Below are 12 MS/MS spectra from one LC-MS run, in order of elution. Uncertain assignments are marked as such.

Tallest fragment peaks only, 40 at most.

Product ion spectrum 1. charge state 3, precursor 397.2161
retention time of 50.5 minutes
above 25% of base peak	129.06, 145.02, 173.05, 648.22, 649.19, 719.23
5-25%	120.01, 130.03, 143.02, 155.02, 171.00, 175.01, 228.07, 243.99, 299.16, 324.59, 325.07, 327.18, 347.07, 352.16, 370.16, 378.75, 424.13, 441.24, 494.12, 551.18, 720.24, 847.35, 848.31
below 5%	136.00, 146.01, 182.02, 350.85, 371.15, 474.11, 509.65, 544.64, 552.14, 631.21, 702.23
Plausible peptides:
#1 TAAVKAPGFGDR - 0.99
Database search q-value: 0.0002
Peak assignments:
  120.01 immonium F
  145.02 a(2)+
  155.02 b(2)-H2O+
  173.05 b(2)+
  175.01 y(1)+
  243.99 b(3)+
  324.59 y(6)++
  347.07 y(3)+
  424.13 y(8)++
  494.12 y(4)+
  509.65 y(10)++
  544.64 y(11)++
  551.18 y(5)+
  552.14 y(5)+ M+1
  631.21 y(6)-NH3+
  648.22 y(6)+
  649.19 y(6)+ M+1
  702.23 y(7)-NH3+
  719.23 y(7)+
  720.24 y(7)+ M+1
  847.35 y(8)+
  848.31 y(8)+ M+1

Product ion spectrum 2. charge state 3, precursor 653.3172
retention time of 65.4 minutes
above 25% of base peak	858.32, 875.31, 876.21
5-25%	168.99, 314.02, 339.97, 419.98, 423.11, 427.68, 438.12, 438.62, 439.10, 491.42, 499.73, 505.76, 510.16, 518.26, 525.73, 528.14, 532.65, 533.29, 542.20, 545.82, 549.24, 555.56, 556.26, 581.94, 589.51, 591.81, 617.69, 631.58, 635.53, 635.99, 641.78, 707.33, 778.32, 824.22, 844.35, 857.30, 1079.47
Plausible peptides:
#1 SHDNKPTDSTPAASNFLR - 0.99
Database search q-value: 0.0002
Peak assignments:
  339.97 b(3)+
  438.12 y(8)++
  532.65 y(10)++
  533.29 b(10)-H2O++
  542.20 b(10)++
  549.24 y(4)+
  707.33 y(6)+
  778.32 y(7)+
  858.32 y(8)-NH3+ or y(16)-H2O++
  875.31 y(8)+
  876.21 y(8)+ M+1

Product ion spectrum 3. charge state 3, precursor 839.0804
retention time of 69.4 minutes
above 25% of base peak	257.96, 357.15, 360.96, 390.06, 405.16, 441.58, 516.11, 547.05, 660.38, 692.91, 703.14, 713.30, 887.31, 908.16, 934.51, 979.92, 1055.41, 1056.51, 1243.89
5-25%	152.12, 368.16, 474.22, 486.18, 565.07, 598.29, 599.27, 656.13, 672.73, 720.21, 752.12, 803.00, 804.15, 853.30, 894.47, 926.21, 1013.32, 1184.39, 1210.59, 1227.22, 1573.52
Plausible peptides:
#1 ADAM(ox)PGPPATPAPAAQPASSPAAPTTR - 0.90
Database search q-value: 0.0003
Peak assignments:
  257.96 b(3)+
  357.15 y(7)++
  405.16 b(4)+
  474.22 y(4)+
  598.29 y(6)-H2O+
  656.13 b(7)+
  713.30 y(7)+
  887.31 y(9)+
  1055.41 y(11)+

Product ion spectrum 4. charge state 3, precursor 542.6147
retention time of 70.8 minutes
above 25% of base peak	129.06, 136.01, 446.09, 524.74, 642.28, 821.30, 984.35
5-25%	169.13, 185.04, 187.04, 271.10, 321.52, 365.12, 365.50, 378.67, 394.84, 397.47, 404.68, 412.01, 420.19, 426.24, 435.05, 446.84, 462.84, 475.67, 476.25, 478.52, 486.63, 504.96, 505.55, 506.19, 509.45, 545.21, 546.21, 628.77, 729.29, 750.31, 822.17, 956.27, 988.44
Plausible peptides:
#1 YTREEAAYPVASLR - 0.85
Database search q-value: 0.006
Peak assignments:
  136.01 immonium Y
  271.10 y(2)-NH3+
  446.09 y(4)+
  545.21 y(5)+
  642.28 y(6)+
  750.31 b(6)+
  821.30 b(7)+
  822.17 b(7)+ M+1
  984.35 b(8)+

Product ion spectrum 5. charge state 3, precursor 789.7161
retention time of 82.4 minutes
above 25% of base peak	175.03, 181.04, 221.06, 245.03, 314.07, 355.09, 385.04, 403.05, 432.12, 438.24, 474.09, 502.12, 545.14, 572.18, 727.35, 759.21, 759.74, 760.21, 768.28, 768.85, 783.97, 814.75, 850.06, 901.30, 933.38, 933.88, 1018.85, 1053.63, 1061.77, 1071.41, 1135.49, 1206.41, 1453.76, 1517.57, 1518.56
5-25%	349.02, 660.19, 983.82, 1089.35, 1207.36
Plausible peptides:
#1 M(ox)PSAVGYQPTLAEEM(ox)GKLQER - 0.99
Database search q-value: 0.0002
Peak assignments:
  175.03 y(1)+
  245.03 b(2)+
  385.04 b(4)-H2O+
  403.05 b(4)+
  432.12 y(3)+
  502.12 b(5)+
  545.14 y(4)+
  572.18 b(11)-H2O++
  660.19 y(11)++
  759.21 y(13)++
  783.97 p-H2O+++
  814.75 y(14)-NH3++ or y(14)-H2O++
  933.88 y(16)++
  1018.85 y(18)++
  1061.77 y(19)++
  1135.49 y(9)+
  1206.41 y(10)+
  1207.36 y(10)+ M+1
  1517.57 y(13)+
  1518.56 y(13)+ M+1

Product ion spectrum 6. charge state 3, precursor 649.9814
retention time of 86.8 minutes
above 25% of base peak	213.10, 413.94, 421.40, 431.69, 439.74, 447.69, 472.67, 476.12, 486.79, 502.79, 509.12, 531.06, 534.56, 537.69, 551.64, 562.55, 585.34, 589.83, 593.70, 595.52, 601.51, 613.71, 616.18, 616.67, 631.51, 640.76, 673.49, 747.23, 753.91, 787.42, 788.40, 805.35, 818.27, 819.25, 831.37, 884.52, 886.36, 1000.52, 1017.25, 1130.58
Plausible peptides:
#1 EYLRENPDIADEIENK - 0.90
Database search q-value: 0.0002
Peak assignments:
  509.12 b(8)++
  601.51 b(10)++
  747.23 y(6)+
  805.35 b(6)+
  818.27 y(7)+
  819.25 y(7)+ M+1
  1017.25 b(8)+
  1130.58 b(9)+

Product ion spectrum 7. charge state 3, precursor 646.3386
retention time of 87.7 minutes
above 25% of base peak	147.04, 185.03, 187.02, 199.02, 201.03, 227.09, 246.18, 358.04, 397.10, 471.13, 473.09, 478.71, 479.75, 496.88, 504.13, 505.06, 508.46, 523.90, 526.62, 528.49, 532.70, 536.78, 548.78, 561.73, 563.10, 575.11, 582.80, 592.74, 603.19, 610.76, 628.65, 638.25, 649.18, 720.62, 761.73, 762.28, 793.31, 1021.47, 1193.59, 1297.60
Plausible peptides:
#1 EALTPEFKEYQQQVVK - 0.95
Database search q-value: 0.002
Peak assignments:
  147.04 y(1)+
  201.03 b(2)+
  246.18 y(2)+
  473.09 y(4)+
  508.46 y(12)+++
  649.18 y(10)++
  761.73 y(12)++
  1021.47 y(8)+

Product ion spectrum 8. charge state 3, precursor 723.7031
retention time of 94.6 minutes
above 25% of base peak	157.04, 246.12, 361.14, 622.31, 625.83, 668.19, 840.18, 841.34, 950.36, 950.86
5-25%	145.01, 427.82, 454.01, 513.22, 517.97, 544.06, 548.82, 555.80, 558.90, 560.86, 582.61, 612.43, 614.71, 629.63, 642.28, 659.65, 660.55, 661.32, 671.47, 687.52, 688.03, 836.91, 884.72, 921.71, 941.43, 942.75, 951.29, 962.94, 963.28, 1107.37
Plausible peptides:
#1 GVLGYTEDKVVATDFRGDAR - 0.90
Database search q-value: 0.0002
Peak assignments:
  157.04 b(2)+
  246.12 y(2)+
  361.14 y(3)+
  560.86 y(15)+++
  642.28 b(18)+++
  668.19 y(12)++
  921.71 y(16)++
  941.43 y(17)-H2O++
  950.86 y(17)++
  962.94 b(18)++
  963.28 b(9)+
  1107.37 y(10)+

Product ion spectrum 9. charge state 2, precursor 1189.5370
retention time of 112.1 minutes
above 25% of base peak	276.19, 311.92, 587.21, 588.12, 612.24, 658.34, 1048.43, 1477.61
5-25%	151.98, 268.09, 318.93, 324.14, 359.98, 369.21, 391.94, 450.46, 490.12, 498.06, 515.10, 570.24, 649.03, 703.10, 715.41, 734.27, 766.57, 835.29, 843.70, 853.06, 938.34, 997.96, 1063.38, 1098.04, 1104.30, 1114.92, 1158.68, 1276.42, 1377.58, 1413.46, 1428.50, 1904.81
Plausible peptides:
#1 ATIGNM(ox)APEYGATM(ox)GFFPVDEK - 0.90
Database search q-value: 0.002
Peak assignments:
  268.09 b(3)-H2O+
  276.19 y(2)+
  490.12 y(4)+
  570.24 y(5)-NH3+
  587.21 y(5)+
  734.27 y(6)+
  938.34 y(8)+
  1104.30 b(11)-NH3+
  1276.42 b(13)-NH3+
  1477.61 y(13)+
  1904.81 y(17)-NH3+

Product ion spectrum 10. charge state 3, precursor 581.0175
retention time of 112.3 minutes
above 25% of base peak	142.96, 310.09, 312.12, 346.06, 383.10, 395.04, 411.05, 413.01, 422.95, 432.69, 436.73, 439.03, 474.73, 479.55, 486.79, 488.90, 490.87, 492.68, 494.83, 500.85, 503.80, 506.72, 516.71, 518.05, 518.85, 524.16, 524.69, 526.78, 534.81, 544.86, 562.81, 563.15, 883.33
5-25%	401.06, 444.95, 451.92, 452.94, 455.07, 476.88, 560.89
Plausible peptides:
#1 GIPTLILFKNGAVAAQK - 0.60
Peak assignments:
  346.06 y(3)+
  383.10 y(11)+++
  492.68 b(9)++
  524.69 y(15)+++

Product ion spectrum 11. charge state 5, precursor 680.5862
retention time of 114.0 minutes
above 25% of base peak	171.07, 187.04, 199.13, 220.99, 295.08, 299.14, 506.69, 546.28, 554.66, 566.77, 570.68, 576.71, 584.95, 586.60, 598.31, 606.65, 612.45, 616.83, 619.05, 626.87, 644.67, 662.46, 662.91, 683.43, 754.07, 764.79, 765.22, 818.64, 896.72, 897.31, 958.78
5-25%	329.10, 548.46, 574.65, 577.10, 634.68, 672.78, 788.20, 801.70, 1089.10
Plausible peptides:
#1 VVNTLGQPIDGKGPINAKETDVIEKVAPGVIAR - 0.90
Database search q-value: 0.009
Peak assignments:
  171.07 a(2)+
  199.13 b(2)+
  577.10 y(11)++
  612.45 y(6)+
  683.43 y(7)+
  788.20 y(23)+++
  896.72 y(26)+++
  1089.10 y(21)++

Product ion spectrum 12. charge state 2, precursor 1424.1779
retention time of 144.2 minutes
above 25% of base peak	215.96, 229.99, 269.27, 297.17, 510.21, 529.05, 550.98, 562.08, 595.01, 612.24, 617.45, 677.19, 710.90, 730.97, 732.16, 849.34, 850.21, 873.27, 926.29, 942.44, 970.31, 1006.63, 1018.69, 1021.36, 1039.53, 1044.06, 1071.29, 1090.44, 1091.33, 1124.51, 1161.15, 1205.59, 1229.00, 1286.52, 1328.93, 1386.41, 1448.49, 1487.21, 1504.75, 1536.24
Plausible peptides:
#1 (pyro)-QAIDDDSNQTGQM(ox)VAALAGLPQATFASK - 0.60
Peak assignments:
  849.34 y(8)+
  970.31 b(9)+
  1071.29 b(10)+
  1090.44 y(11)+
  1386.41 b(13)-NH3+

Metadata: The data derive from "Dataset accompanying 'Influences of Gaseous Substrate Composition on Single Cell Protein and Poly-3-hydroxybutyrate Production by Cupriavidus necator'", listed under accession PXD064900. Species: Cupriavidus necator H16. Cell lysis and trypsin digestion by pressure cycling; nanoLC 240 min on Ultimate 3000 with Orbitrap Fusion Lumos, data-dependent OT-IT acquisition; label-free quantification in Proteome Discoverer. The sample: strain: H16 (ATCC 17699); material: cell pellet; medium: defined minimal medium DSM 55 modified. Proteolytic enzyme: trypsin. The mass spectrometer used for acquisition was Orbitrap Fusion Lumos. Fragments were measured at unit resolution, so match them within 0.5 m/z.